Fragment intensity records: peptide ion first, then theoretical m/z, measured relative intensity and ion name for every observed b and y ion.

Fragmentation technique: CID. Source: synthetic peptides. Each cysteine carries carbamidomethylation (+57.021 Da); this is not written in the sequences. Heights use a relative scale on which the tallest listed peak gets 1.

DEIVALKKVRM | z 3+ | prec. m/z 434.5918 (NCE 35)
-----
150.058, 0.006 = y1
203.118, 0.001 = y3(2+)
245.077, 0.233 = b2
267.165, 0.007 = y4(2+)
306.159, 0.007 = y2
331.213, 0.009 = y5(2+)
358.161, 0.041 = b3
387.755, 0.022 = y6(2+)
405.228, 0.018 = y3
423.273, 0.204 = y7(2+)
449.274, 0.001 = b8(2+)
457.229, 0.006 = b4
472.807, 0.606 = y8(2+)
498.808, 0.006 = b9(2+)
529.349, 1.000 = y9(2+)
533.323, 0.020 = y4
576.859, 0.020 = b10(2+)
593.871, 0.038 = y10(2+)
641.350, 0.005 = b6
661.418, 0.005 = y5
769.445, 0.001 = b7
774.502, 0.002 = y6
845.539, 0.004 = y7
944.607, 0.001 = y8
-----

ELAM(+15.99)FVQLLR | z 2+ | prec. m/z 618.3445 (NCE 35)
-----
175.119, 0.095 = y1
243.134, 0.036 = b2
288.203, 0.344 = y2
314.171, 0.020 = b3
388.245, 0.004 = y6(2+)
401.287, 0.448 = y3
461.206, 0.041 = b4
461.763, 0.244 = y7(2+)
497.281, 0.453 = y8(2+)
529.346, 1.000 = y4
553.823, 0.014 = y9(2+)
608.275, 0.154 = b5
628.414, 0.421 = y5
707.343, 0.154 = b6
775.482, 0.632 = y6
835.402, 0.094 = b7
922.518, 0.160 = y7
948.486, 0.140 = b8
993.555, 0.199 = y8
1061.570, 0.225 = b9
-----

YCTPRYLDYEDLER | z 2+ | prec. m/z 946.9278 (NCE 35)
-----
304.162, 0.009 = y2
324.101, 0.022 = b2
417.246, 0.237 = y3
425.149, 0.020 = b3
522.202, 0.002 = b4
526.748, 0.008 = y8(2+)
532.273, 0.108 = y4
535.242, 0.004 = b8(2+)
608.280, 0.003 = y9(2+)
661.315, 0.026 = y5
678.303, 0.055 = b5
681.295, 0.003 = b10(2+)
686.331, 0.016 = y10(2+)
734.857, 0.068 = y11(2+)
795.351, 0.011 = b12(2+)
824.378, 0.942 = y6
841.366, 0.030 = b6
859.872, 0.022 = b13(2+)
865.396, 0.015 = y13(2+)
939.405, 0.050 = y7
954.450, 0.004 = b7
1052.490, 0.070 = y8
1069.477, 1.000 = b8
1215.553, 0.094 = y9
1232.541, 0.027 = b9
1361.583, 0.103 = b10
1468.707, 0.005 = y11
1476.610, 0.466 = b11
1569.754, 0.002 = y12
1589.694, 0.033 = b12
1718.737, 0.117 = b13
-----

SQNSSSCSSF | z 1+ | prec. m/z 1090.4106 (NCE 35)
-----
330.141, 0.028 = b3
340.150, 0.006 = y3
417.173, 0.091 = b4
500.181, 0.114 = y4
504.205, 0.074 = b5
587.213, 0.267 = y5
591.237, 0.167 = b6
674.245, 0.314 = y6
751.268, 0.418 = b7
761.277, 0.363 = y7
838.300, 0.305 = b8
875.320, 1.000 = y8
925.332, 0.618 = b9
1003.379, 0.006 = y9
-----

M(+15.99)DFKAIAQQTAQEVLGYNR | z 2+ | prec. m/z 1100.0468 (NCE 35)
-----
410.138, 0.115 = b3
452.225, 0.069 = y3
509.247, 0.367 = y4
525.258, 0.029 = b9(2+)
525.272, 0.029 = y9(2+)
538.233, 0.038 = b4
609.270, 0.111 = b5
611.300, 0.013 = b11(2+)
622.331, 0.334 = y5
675.330, 0.008 = b12(2+)
703.855, 0.009 = y12(2+)
721.399, 0.215 = y6
722.354, 0.320 = b6
739.373, 0.028 = y13(2+)
793.391, 0.099 = b7
831.434, 0.043 = y15(2+)
845.927, 0.019 = b15(2+)
850.442, 0.227 = y7
874.438, 0.035 = b16(2+)
895.481, 0.181 = y16(2+)
921.450, 0.087 = b8
955.969, 0.042 = b17(2+)
969.016, 0.339 = y17(2+)
978.500, 0.174 = y8
1049.508, 0.349 = b9
1049.537, 0.349 = y9
1150.556, 0.251 = b10
1150.585, 0.251 = y10
1221.593, 0.037 = b11
1278.644, 0.220 = y11
1349.652, 0.055 = b12
1406.702, 0.202 = y12
1477.739, 0.432 = y13
1478.694, 1.000 = b13
1577.763, 0.085 = b14
1590.823, 0.139 = y14
1661.861, 0.226 = y15
1690.847, 0.075 = b15
1747.868, 0.012 = b16
1789.956, 0.004 = y16
1910.932, 0.015 = b17
-----

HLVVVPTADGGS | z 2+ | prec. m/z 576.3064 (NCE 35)
-----
163.071, 0.001 = y2
220.093, 0.010 = y3
251.150, 0.025 = b2
323.208, 0.002 = b6(2+)
335.120, 0.035 = y4
350.219, 0.029 = b3
406.157, 0.030 = y5
409.250, 0.008 = b8(2+)
449.287, 0.189 = b4
466.764, 0.020 = b9(2+)
495.274, 0.118 = b10(2+)
507.205, 0.009 = y6
523.785, 0.413 = b11(2+)
548.355, 1.000 = b5
604.257, 0.630 = y7
645.408, 0.010 = b6
703.326, 0.138 = y8
746.456, 0.062 = b7
802.394, 0.020 = y9
817.493, 0.095 = b8
901.463, 0.010 = y10
932.520, 0.078 = b9
989.541, 0.042 = b10
1014.547, 0.002 = y11
1046.563, 0.008 = b11
-----

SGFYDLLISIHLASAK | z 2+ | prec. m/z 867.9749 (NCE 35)
-----
292.129, 0.030 = b3
305.182, 0.044 = y3
376.219, 0.065 = y4
455.193, 0.027 = b4
489.303, 0.067 = y5
526.827, 0.005 = y10(2+)
570.219, 0.087 = b5
583.369, 0.023 = y11(2+)
623.827, 0.006 = b11(2+)
626.362, 0.277 = y6
640.882, 0.062 = y12(2+)
680.369, 0.021 = b12(2+)
683.304, 0.144 = b6
722.414, 0.124 = y13(2+)
739.446, 0.216 = y7
759.404, 0.008 = b14(2+)
796.388, 0.396 = b7
824.459, 0.017 = y15(2+)
826.478, 1.000 = y8
909.472, 0.194 = b8
939.562, 0.821 = y9
996.504, 0.053 = b9
1052.646, 0.504 = y10
1109.588, 0.008 = b10
1165.730, 0.177 = y11
1246.647, 0.095 = b11
1280.757, 0.219 = y12
1359.731, 0.104 = b12
1430.768, 0.150 = b13
1443.821, 0.033 = y13
1517.800, 0.032 = b14
1588.837, 0.020 = b15
1590.889, 0.003 = y14
-----

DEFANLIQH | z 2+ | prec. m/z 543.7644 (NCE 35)
-----
156.077, 0.039 = y1
245.077, 0.663 = b2
284.135, 0.136 = y2
312.677, 0.002 = y5(2+)
348.195, 0.015 = y6(2+)
392.145, 0.477 = b3
397.219, 0.818 = y3
421.730, 0.643 = y7(2+)
463.182, 0.403 = b4
486.251, 0.015 = y8(2+)
510.303, 0.323 = y4
577.225, 0.125 = b5
624.346, 0.824 = y5
690.309, 0.378 = b6
695.383, 0.823 = y6
803.393, 0.125 = b7
842.452, 1.000 = y7
931.452, 0.061 = b8
-----

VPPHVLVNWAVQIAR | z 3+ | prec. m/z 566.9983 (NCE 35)
-----
175.119, 0.041 = y1
180.124, 0.001 = y3(2+)
197.128, 0.023 = b2
216.124, 0.002 = b4(2+)
244.153, 0.039 = y4(2+)
246.156, 0.104 = y2
293.687, 0.100 = y5(2+)
294.181, 0.100 = b3
322.200, 0.031 = b6(2+)
329.206, 0.053 = y6(2+)
359.240, 0.240 = y3
422.245, 0.140 = y7(2+)
428.756, 0.103 = b8(2+)
431.240, 0.028 = b4
479.267, 0.175 = y8(2+)
487.299, 0.697 = y4
528.801, 0.143 = y9(2+)
530.309, 0.057 = b5
557.314, 0.940 = b10(2+)
585.343, 0.030 = y10(2+)
586.367, 1.000 = y5
606.848, 0.195 = b11(2+)
643.393, 0.135 = b6
657.404, 0.550 = y6
670.877, 0.270 = b12(2+)
703.407, 0.010 = y12(2+)
727.419, 0.218 = b13(2+)
742.461, 0.181 = b7
751.933, 0.323 = y13(2+)
762.938, 0.061 = b14(2+)
800.460, 0.477 = y14(2+)
843.484, 0.118 = y7
856.504, 0.118 = b8
957.526, 0.041 = y8
1042.583, 0.045 = b9
1056.595, 0.003 = y9
1113.620, 0.106 = b10
1169.679, 0.002 = y10
1212.689, 0.019 = b11
1268.747, 0.001 = y11
1340.747, 0.001 = b12
-----